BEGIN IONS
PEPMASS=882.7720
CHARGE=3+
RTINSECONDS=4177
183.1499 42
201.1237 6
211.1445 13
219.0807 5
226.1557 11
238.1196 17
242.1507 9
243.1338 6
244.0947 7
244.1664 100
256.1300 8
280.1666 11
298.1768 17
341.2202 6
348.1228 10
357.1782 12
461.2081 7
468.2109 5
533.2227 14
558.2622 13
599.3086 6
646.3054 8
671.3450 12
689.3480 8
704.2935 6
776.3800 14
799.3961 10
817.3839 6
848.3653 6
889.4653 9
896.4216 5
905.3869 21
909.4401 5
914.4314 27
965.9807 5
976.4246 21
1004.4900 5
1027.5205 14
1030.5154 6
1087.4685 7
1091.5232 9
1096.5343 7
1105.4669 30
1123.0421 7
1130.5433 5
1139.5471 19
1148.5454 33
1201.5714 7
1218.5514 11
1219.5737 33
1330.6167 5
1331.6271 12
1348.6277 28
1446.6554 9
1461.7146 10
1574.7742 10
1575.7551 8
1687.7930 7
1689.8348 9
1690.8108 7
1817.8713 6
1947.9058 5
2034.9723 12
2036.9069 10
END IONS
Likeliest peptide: ASPISMELQDLIEAGSDISSKDDPK [high, 99%]
Mods: none | Elemental formula: C111H184N28O44S | Precursor mass error: +7.5 ppm | Intensity explained: 65% | Bond coverage: 17 of 24 | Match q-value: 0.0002 | Neutral mass: 2645.294 Da
Peaks accounted for:
244.1664: y2
689.3480: y6
776.3800: y7
889.4653: y8
1004.4900: y9
1091.5232: y10
1148.5454: y11
1219.5737: y12
1348.6277: y13
1461.7146: y14
1574.7742: y15
1689.8348: y16
1817.8713: y17
909.4401: y17²⁺
965.9807: y18²⁺
1030.5154: y19²⁺
1139.5471: y21²⁺
256.1300: b3
226.1557: y2-H2O
671.3450: y6-H2O
1130.5433: y11-H2O
1201.5714: y12-H2O
1330.6167: y13-H2O
238.1196: b3-H2O
183.1499: internal PI-CO
201.1237: internal IS
211.1445: internal PI
219.0807: internal SM
242.1507: internal LQ
243.1338: internal EL
244.0947: internal QD
280.1666: internal SPI-H2O
298.1768: internal SPI
348.1228: internal SME
357.1782: internal LQD
461.2081: internal ISME
558.2622: internal PISME

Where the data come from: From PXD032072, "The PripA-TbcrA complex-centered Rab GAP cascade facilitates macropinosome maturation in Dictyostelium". The specimen is from Dictyostelium discoideum. The peptides come from proteins digested with trypsin. Mass spectrometer Q Exactive, fragmentation HCD.